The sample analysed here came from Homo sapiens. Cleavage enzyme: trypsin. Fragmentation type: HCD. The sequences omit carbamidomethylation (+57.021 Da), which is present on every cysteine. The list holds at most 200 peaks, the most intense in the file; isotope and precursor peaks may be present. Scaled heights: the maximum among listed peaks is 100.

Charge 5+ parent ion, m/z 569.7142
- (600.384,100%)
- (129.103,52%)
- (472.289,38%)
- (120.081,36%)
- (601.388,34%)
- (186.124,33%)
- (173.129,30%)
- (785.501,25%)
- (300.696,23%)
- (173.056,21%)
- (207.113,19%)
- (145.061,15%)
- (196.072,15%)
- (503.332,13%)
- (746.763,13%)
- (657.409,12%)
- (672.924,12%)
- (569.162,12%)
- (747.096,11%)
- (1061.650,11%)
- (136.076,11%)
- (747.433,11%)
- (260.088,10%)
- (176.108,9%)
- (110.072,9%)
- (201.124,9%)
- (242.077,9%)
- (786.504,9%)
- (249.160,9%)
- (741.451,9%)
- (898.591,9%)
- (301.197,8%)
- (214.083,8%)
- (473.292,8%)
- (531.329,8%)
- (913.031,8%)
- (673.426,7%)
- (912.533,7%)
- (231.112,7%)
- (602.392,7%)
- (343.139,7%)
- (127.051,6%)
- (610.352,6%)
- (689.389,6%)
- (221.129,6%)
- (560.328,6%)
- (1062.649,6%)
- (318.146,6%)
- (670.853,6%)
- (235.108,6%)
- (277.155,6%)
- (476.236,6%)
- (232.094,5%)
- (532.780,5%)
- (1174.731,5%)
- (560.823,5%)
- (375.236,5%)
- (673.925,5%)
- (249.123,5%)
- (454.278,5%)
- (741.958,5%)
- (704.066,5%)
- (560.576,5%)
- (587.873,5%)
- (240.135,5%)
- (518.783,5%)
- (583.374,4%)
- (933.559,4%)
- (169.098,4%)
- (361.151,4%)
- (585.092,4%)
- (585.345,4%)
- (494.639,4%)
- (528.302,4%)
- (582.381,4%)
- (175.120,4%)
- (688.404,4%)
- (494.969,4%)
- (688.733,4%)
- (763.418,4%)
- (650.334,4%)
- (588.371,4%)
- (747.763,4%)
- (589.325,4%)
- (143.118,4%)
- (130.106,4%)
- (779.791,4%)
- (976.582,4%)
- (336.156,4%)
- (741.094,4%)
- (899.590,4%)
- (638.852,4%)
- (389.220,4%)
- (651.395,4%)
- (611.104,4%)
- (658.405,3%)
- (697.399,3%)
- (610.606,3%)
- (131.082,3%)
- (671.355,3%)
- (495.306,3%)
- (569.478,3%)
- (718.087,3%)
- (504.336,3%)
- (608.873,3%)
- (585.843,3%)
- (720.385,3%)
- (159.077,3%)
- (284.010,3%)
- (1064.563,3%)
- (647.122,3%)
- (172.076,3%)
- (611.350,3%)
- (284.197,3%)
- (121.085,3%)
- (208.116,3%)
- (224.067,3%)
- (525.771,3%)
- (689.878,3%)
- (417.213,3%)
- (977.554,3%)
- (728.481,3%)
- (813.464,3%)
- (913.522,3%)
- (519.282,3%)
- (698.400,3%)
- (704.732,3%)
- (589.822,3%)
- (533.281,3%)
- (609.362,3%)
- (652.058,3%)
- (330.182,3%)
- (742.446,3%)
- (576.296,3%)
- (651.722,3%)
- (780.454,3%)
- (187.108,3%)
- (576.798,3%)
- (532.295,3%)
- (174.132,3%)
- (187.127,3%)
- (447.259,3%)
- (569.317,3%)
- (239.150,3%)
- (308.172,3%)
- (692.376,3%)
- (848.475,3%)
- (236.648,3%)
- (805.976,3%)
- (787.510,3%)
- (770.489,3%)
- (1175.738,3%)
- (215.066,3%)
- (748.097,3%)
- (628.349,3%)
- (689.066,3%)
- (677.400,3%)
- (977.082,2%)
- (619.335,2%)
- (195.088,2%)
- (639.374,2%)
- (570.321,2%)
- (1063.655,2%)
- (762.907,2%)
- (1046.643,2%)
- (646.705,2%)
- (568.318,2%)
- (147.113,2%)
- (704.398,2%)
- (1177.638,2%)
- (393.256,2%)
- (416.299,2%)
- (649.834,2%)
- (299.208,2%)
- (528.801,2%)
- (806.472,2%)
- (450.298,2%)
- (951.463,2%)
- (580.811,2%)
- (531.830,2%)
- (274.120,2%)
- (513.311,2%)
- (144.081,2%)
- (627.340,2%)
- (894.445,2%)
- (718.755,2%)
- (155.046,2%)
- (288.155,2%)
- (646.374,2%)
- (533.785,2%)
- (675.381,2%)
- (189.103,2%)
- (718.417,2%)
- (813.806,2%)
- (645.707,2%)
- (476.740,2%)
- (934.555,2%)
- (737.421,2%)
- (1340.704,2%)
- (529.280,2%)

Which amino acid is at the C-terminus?
Lysine, i.e. K.

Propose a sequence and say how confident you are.
DGSFTVSAQKNVEHGIIYIGKPSLRK, 99%

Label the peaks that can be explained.
imm(H) 110.072 | imm(F) 120.081 | imm(F) isotope 121.085 | y1-H2O 129.103 | y1-H2O isotope 130.106 | internal SA-CO 131.082 | imm(Y) 136.076 | a2 145.061 | y1 147.113 | b2-H2O 155.046 | internal SA 159.077 | internal VS-H2O 169.098 | b2 173.056 | internal TV-CO 173.129 | internal TV-CO isotope 174.132 | internal GK 186.124 | internal VS 187.108 | internal GK isotope 187.127 | internal HG 195.088 | internal TV 201.124 | internal SF-CO 207.113 | internal SF-CO isotope 208.116 | internal FT-CO 221.129 | internal FT-H2O 231.112 | a3 232.094 | internal SF 235.108 | b3-H2O 242.077 | internal FT 249.123 | internal IY-CO 249.160 | b3 260.088 | internal IY 277.155 | internal GII 284.197 | internal TVS 288.155 | internal IGK 299.208 | y5^2 300.696 | y5^2 isotope 301.197 | internal HGI 308.172 | internal SFT-H2O 318.146 | internal SFT 336.156 | y7^2 393.256 | y3 416.299 | internal GIIY 447.259 | internal PSLR 454.278 | y13^3 494.639 | y13^3 isotope 494.969 | y13^3 2nd isotope 495.306 | y4 503.332 | y4 isotope 504.336 | y9^2 531.329 | y9^2 isotope 531.830 | y5-H2O 582.381 | y10^2 587.873 | y10^2 isotope 588.371 | y5 600.384 | y5 isotope 601.388 | y5 2nd isotope 602.392 | y17^3 651.395 | y12^2 672.924 | y12^2 isotope 673.426 | y12^2 2nd isotope 673.925 | y6 728.481 | y13^2 741.451 | y13^2 isotope 741.958 | y20^3 746.763 | y20^3 isotope 747.096 | y20^3 2nd isotope 747.433 | y20^3 3rd isotope 747.763 | y21^3 779.791 | y7 785.501 | y7 isotope 786.504 | y7 2nd isotope 787.510 | y14^2 805.976 | y14^2 isotope 806.472 | y22^3 813.464 | y8 898.591 | y8 isotope 899.590 | y16^2 912.533 | y16^2 isotope 913.031 | y17^2 976.582 | y17^2 isotope 977.082 | y9 1061.650 | y9 isotope 1062.649 | y9 2nd isotope 1063.655 | y10 1174.731 | y10 isotope 1175.738 | b25-H2O^2 1340.704

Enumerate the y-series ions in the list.
y1, y3, y4, y5, y6, y7, y8, y9, y10, y12, y13, y14, y16, y17, y20, y21 and y22.